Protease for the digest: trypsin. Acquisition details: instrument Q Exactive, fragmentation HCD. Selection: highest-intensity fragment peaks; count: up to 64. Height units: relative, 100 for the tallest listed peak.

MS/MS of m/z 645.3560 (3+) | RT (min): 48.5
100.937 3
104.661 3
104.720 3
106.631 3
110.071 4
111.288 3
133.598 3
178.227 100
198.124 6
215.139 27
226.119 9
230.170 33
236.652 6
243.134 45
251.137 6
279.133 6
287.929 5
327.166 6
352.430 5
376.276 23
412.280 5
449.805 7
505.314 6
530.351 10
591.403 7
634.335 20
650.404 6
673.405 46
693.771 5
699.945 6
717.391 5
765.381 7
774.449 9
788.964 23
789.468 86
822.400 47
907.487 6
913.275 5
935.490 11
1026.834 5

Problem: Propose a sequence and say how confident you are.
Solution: (tmt)-FAADMGIPQTPAEK(tmt)
Estimated confidence: 99%

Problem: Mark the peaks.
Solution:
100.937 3 none
104.661 3 none
104.720 3 none
106.631 3 none
110.071 4 none
111.288 3 none
133.598 3 none
178.227 100 none
198.124 6 none
215.139 27 none
226.119 9 none
230.170 33 whole tag
236.652 6 none
243.134 45 none
251.137 6 none
279.133 6 none
287.929 5 none
327.166 6 PQT internal
352.430 5 none
376.276 23 y1
412.280 5 none
449.805 7 none
505.314 6 y2
530.351 10 none
591.403 7 none
634.335 20 b4
650.404 6 none
673.405 46 y4
693.771 5 none
699.945 6 none
717.391 5 none
765.381 7 b5
774.449 9 y5
788.964 23 none
789.468 86 none
822.400 47 b6
907.487 6 a7
913.275 5 none
935.490 11 b7
1026.834 5 none

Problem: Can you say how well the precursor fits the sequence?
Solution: That is an error of +4.0 ppm, since the calculated m/z is 645.3534.

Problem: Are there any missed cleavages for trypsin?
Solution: Zero.